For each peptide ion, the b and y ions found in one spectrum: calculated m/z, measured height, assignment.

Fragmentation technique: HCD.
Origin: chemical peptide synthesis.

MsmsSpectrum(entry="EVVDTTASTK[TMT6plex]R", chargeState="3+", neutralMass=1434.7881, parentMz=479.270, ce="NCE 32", productMz=[554.81,604.35,497.30,446.77,175.12,396.25,229.12,653.88], h=[1.00,0.79,0.46,0.16,0.12,0.07,0.06,0.03], label=["y8^2+","y9^2+","y7^2+","y6^2+","y1","y5^2+","b2","y10^2+"])

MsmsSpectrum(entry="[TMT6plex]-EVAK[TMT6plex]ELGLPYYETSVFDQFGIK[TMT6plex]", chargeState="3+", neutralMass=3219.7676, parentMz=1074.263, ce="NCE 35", productMz=[649.91,593.37,376.28,546.38,1083.60,1298.81,779.97,693.45,1185.72,821.51,936.54,926.02,508.31,564.86,861.50,1269.70,1015.62,489.36,698.43,1182.67,1128.70,1370.75,359.21,976.54,458.28,1020.06,886.58,1200.64,1499.79,443.79,529.32,1069.59,1662.86,1922.97,1143.13,1264.67,1558.92], h=[1.00,0.84,0.58,0.56,0.51,0.47,0.37,0.36,0.36,0.34,0.32,0.28,0.24,0.20,0.18,0.17,0.16,0.15,0.15,0.14,0.13,0.13,0.12,0.12,0.09,0.09,0.08,0.06,0.06,0.05,0.05,0.05,0.04,0.04,0.02,0.02,0.02], label=["b8^2+","b7^2+","y1","y3","y7","b8","b10^2+","y4","b7","y5","y6","b12^2+","b5^2+","b6^2+","b11^2+","y9","b5","y2","b9^2+","y8","b6","y10","b1","b13^2+","b2","b14^2+","b4","b17^2+","y11","b4^2+","b3","b15^2+","y12","y14","b16^2+","b18^2+","b10"])

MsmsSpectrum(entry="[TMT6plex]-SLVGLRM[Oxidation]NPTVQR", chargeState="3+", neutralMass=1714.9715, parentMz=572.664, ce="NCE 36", productMz=[175.12,586.38,600.35,714.39,428.28,529.35,699.46,430.29,558.82,300.68,657.87,402.25,771.44,317.20,707.41,503.29,303.18,861.42,501.80,509.27,607.35], h=[1.00,0.77,0.74,0.38,0.36,0.36,0.34,0.29,0.22,0.20,0.20,0.18,0.15,0.14,0.14,0.12,0.10,0.06,0.03,0.03,0.03], label=["y1","b4","y5","y6","b6^2+","b3","b5","b2","b8^2+","y5^2+","b10^2+","y3","b12^2+","b1","b11^2+","y4","y2","y7","b7^2+","y8^2+","b9^2+"])

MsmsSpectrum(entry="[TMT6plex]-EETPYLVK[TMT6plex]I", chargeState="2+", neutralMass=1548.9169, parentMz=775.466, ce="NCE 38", productMz=[589.30,488.26,961.63,489.36,709.92,962.50,359.21,588.43,849.42,1061.57,701.51,1062.68,1191.72,864.58,686.36,481.32], h=[1.00,0.98,0.91,0.83,0.76,0.58,0.57,0.54,0.50,0.44,0.31,0.27,0.18,0.10,0.04,0.01], label=["b3","b2","y6","y2","b8^2+","b6","b1","y3","b5","b7","y4","y7","y8","y5","b4","y6^2+"])

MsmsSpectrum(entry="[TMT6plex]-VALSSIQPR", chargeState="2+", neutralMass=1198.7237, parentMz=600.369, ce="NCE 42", productMz=[687.42,329.24,272.17,400.28,871.50,513.36,175.12,928.57,400.23,436.25], h=[1.00,0.79,0.67,0.64,0.64,0.34,0.33,0.17,0.07,0.04], label=["b5","b1","y2","b2","y8","b3","y1","b7","y3","y8^2+"])

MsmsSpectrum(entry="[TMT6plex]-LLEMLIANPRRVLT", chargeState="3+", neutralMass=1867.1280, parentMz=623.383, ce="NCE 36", productMz=[716.42,829.51,585.38,763.45,642.38,343.25,855.52,456.34,371.24,942.59,120.07,706.91,488.32,1013.63,463.78,690.92,926.55,233.15,520.32,576.86,741.47,428.26,768.97,1127.67], h=[1.00,0.97,0.72,0.30,0.27,0.23,0.19,0.17,0.14,0.12,0.09,0.09,0.07,0.06,0.05,0.05,0.05,0.04,0.04,0.04,0.04,0.03,0.02,0.02], label=["b4","b5","b3","y13^2+","y11^2+","b1","y7","b2","y6^2+","b6","y1","y12^2+","y4","b7","y8^2+","b10^2+","y8","y2","y9^2+","y10^2+","y6","y7^2+","b11^2+","b8"])

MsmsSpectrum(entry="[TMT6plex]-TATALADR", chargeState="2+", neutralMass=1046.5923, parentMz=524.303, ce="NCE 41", productMz=[175.12,574.34,503.30,687.42,331.22,873.49,717.39,402.26,545.30,646.35,758.46,290.15,361.18,474.27], h=[1.00,0.46,0.19,0.19,0.13,0.12,0.11,0.08,0.06,0.06,0.05,0.03,0.03,0.02], label=["y1","b4","b3","b5","b1","b7","y7","b2","y5","y6","b6","y2","y3","y4"])

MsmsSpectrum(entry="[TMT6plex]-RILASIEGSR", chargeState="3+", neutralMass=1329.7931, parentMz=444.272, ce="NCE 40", productMz=[448.22,319.17,175.12,193.64,648.33,385.76,719.37,561.30,386.27,770.51,506.82,832.45,442.30,535.33,342.24,306.72,945.54,250.18,612.44,683.48,578.85,262.15,499.36,883.59,1069.66,1012.64,281.15], h=[1.00,0.99,0.75,0.61,0.59,0.57,0.45,0.34,0.33,0.31,0.30,0.22,0.21,0.20,0.16,0.15,0.14,0.12,0.09,0.09,0.08,0.07,0.06,0.06,0.03,0.02,0.01], label=["y4","y3","y1","b1^2+","y6","b5^2+","y7","y5","b1","b5","b7^2+","y8","b6^2+","b8^2+","b4^2+","b3^2+","y9","b2^2+","b3","b4","b9^2+","y2","b2","b6","b8","b7","y5^2+"])

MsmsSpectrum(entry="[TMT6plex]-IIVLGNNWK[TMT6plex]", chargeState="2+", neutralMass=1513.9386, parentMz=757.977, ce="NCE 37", productMz=[343.25,456.34,555.41,847.46,960.55,1172.70,376.28,1059.61,668.49,562.36,676.40,790.44,953.60,725.51,839.56,1139.68], h=[1.00,0.99,0.91,0.69,0.57,0.43,0.42,0.41,0.40,0.32,0.20,0.18,0.16,0.14,0.14,0.07], label=["b1","b2","b3","y5","y6","y8","y1","y7","b4","y2","y3","y4","b7","b5","b6","b8"])

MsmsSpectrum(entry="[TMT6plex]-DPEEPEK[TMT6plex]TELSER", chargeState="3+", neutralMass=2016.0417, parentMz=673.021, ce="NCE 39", productMz=[345.20,175.12,836.93,659.36,700.34,571.29,504.28,546.32,757.39,642.35,723.89,921.97,391.19,304.16,442.25,734.37,633.32,692.87,813.93,857.45,926.43,788.41], h=[1.00,0.45,0.33,0.25,0.14,0.11,0.10,0.09,0.08,0.05,0.05,0.05,0.04,0.03,0.03,0.03,0.02,0.02,0.02,0.02,0.02,0.01], label=["b1","y1","y12^2+","y9^2+","b4","b3","y4","y7^2+","b9^2+","b7^2+","y10^2+","b12^2+","y3","y2","b2","y6","y5","b8^2+","b10^2+","b11^2+","b6","y11^2+"])